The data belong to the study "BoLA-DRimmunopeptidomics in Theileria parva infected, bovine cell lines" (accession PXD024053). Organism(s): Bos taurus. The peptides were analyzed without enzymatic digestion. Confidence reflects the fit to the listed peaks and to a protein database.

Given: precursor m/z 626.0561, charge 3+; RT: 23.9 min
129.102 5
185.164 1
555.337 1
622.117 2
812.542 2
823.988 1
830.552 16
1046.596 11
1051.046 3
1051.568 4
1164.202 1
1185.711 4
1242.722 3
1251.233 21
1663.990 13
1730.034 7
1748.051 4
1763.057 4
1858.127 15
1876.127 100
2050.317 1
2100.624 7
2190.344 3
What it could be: {"IVYKIRSADKRSKALK": "90%"}
Mods: none; Molecular formula: C84H150N26O22; Precursor mass error: +2.5 ppm; Matched intensity: 28%; Bonds covered: 4 of 15; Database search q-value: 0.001; Neutral mass: 1875.146 Da
Annotation: 830.552 -> y7; 1663.990 -> y14; 1046.596 -> b9; 1730.034 -> b15; 129.102 -> y1-H2O; 1763.057 -> y15; 1242.722 -> y11-NH3; 812.542 -> y7-H2O; 185.164 -> a2; 555.337 -> y14 3+; 823.988 -> y14-NH3 2+